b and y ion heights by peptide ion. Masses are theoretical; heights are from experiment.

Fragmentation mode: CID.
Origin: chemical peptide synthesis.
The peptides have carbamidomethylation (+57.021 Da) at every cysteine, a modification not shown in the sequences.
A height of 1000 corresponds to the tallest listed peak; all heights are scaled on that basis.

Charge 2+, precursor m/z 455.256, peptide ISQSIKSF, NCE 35
166.086 Th, 75 [y1+]
201.123 Th, 75 [b2+]
253.118 Th, 150 [y2+]
355.198 Th, 250 [y6++]
372.716 Th, 175 [b7++]
381.213 Th, 1000 [y3+]
398.714 Th, 250 [y7++]
416.214 Th, 175 [b4+]
494.297 Th, 100 [y4+]
529.298 Th, 75 [b5+]
581.329 Th, 300 [y5+]
657.393 Th, 50 [b6+]
709.388 Th, 225 [y6+]
744.425 Th, 75 [b7+]
796.420 Th, 175 [y7+]

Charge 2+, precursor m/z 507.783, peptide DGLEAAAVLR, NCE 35
173.056 Th, 60 [b2+]
175.119 Th, 140 [y1+]
286.140 Th, 400 [b3+]
288.203 Th, 430 [y2+]
365.216 Th, 10 [y7++]
387.271 Th, 440 [y3+]
415.182 Th, 600 [b4+]
421.758 Th, 160 [y8++]
450.269 Th, 30 [y9++]
458.309 Th, 720 [y4+]
486.219 Th, 440 [b5+]
529.346 Th, 790 [y5+]
557.257 Th, 410 [b6+]
600.383 Th, 970 [y6+]
628.294 Th, 330 [b7+]
727.362 Th, 270 [b8+]
729.425 Th, 1000 [y7+]
840.446 Th, 260 [b9+]
842.509 Th, 30 [y8+]

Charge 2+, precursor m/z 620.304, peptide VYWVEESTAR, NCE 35
246.156 Th, 50 [y2+]
263.139 Th, 220 [b2+]
347.204 Th, 110 [y3+]
434.236 Th, 200 [y4+]
449.218 Th, 340 [b3+]
489.238 Th, 540 [y8++]
548.287 Th, 250 [b4+]
563.278 Th, 260 [y5+]
570.770 Th, 110 [y9++]
677.329 Th, 120 [b5+]
692.321 Th, 770 [y6+]
791.389 Th, 560 [y7+]
806.372 Th, 140 [b6+]
893.404 Th, 60 [b7+]
977.469 Th, 1000 [y8+]
994.452 Th, 20 [b8+]
1065.489 Th, 20 [b9+]
1140.532 Th, 20 [y9+]

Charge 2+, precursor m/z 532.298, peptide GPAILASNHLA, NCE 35
155.081 Th, 20 [b2+]
203.139 Th, 50 [y2+]
226.119 Th, 170 [b3+]
339.203 Th, 350 [b4+]
340.198 Th, 100 [y3+]
419.743 Th, 60 [y8++]
431.233 Th, 200 [b9++]
452.287 Th, 490 [b5+]
454.241 Th, 110 [y4+]
455.261 Th, 40 [y9++]
487.775 Th, 300 [b10++]
503.788 Th, 110 [y10++]
523.324 Th, 480 [b6+]
541.273 Th, 280 [y5+]
610.356 Th, 80 [b7+]
612.310 Th, 870 [y6+]
724.399 Th, 30 [b8+]
725.394 Th, 1000 [y7+]
838.478 Th, 170 [y8+]
861.458 Th, 150 [b9+]
909.515 Th, 60 [y9+]

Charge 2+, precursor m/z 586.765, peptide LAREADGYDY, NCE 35
182.081 Th, 70 [y1+]
185.128 Th, 10 [b2+]
297.108 Th, 270 [y2+]
328.672 Th, 10 [b6++]
341.230 Th, 70 [b3+]
357.182 Th, 20 [b7++]
438.714 Th, 40 [b8++]
460.171 Th, 40 [y3+]
470.272 Th, 70 [b4+]
496.228 Th, 1000 [b9++]
517.193 Th, 40 [y4+]
530.223 Th, 140 [y9++]
541.309 Th, 150 [b5+]
632.220 Th, 60 [y5+]
656.336 Th, 170 [b6+]
703.257 Th, 20 [y6+]
713.358 Th, 80 [b7+]
832.300 Th, 20 [y7+]
876.421 Th, 650 [b8+]
988.401 Th, 40 [y8+]
991.448 Th, 400 [b9+]

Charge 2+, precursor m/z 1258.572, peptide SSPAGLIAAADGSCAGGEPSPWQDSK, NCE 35
477.230 Th, 80 [y4+]
513.267 Th, 20 [b6+]
626.351 Th, 50 [b7+]
663.310 Th, 10 [y5+]
697.388 Th, 50 [b8+]
760.362 Th, 360 [y6+]
768.425 Th, 70 [b9+]
781.831 Th, 20 [y15++]
839.462 Th, 60 [b10+]
847.394 Th, 30 [y7+]
874.863 Th, 20 [y17++]
944.447 Th, 1000 [y8+]
945.900 Th, 130 [y19++]
954.489 Th, 110 [b11+]
1011.511 Th, 20 [b12+]
1058.984 Th, 20 [y21++]
1073.490 Th, 110 [y9+]
1087.495 Th, 20 [y22++]
1098.543 Th, 70 [b13+]
1130.511 Th, 160 [y10+]
1171.540 Th, 400 [y24++]
1187.533 Th, 400 [y11+]
1215.056 Th, 90 [y25++]
1329.610 Th, 120 [b15+]
1386.632 Th, 70 [b16+]
1418.600 Th, 150 [y13+]
1443.653 Th, 90 [b17+]
1505.633 Th, 60 [y14+]
1562.654 Th, 390 [y15+]
1572.696 Th, 600 [b18+]
1669.749 Th, 10 [b19+]
1677.681 Th, 300 [y16+]
1748.718 Th, 280 [y17+]
1756.781 Th, 160 [b20+]
1819.755 Th, 270 [y18+]
1890.792 Th, 250 [y19+]

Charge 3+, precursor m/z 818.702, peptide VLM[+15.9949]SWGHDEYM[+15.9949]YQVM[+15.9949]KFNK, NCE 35
261.156 Th, 45 [y2+]
360.195 Th, 136 [b3+]
408.224 Th, 91 [y3+]
447.227 Th, 45 [b4+]
536.319 Th, 91 [y4+]
633.307 Th, 91 [b5+]
683.354 Th, 227 [y5+]
690.328 Th, 45 [b6+]
691.281 Th, 182 [b11++]
692.325 Th, 227 [y10++]
756.847 Th, 91 [y11++]
772.813 Th, 91 [b12++]
782.423 Th, 318 [y6+]
836.842 Th, 91 [b13++]
882.890 Th, 136 [y13++]
910.482 Th, 136 [y7+]
911.400 Th, 1000 [y14++]
942.414 Th, 91 [b8+]
959.894 Th, 45 [b15++]
1004.440 Th, 364 [y15++]
1023.942 Th, 45 [b16++]
1047.956 Th, 955 [y16++]
1071.456 Th, 136 [b9+]
1073.545 Th, 136 [y8+]
1097.476 Th, 182 [b17++]
1121.474 Th, 682 [y17++]
1154.497 Th, 318 [b18++]
1234.520 Th, 91 [b10+]

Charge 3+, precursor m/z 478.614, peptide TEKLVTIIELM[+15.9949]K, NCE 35
231.098 Th, 50 [b2+]
268.641 Th, 20 [y4++]
286.176 Th, 30 [b5++]
294.148 Th, 40 [y2+]
325.183 Th, 580 [y5++]
336.700 Th, 170 [b6++]
359.193 Th, 100 [b3+]
381.725 Th, 310 [y6++]
393.242 Th, 260 [b7++]
407.232 Th, 260 [y3+]
432.249 Th, 250 [y7++]
449.784 Th, 380 [b8++]
472.277 Th, 30 [b4+]
514.305 Th, 80 [b9++]
536.275 Th, 720 [y4+]
538.325 Th, 70 [y9++]
570.847 Th, 60 [b10++]
571.345 Th, 190 [b5+]
602.373 Th, 190 [y10++]
644.365 Th, 70 [b11++]
649.359 Th, 1000 [y5+]
666.894 Th, 30 [y11++]
672.393 Th, 350 [b6+]
762.443 Th, 120 [y6+]
785.477 Th, 480 [b7+]
863.491 Th, 20 [y7+]
898.561 Th, 30 [b8+]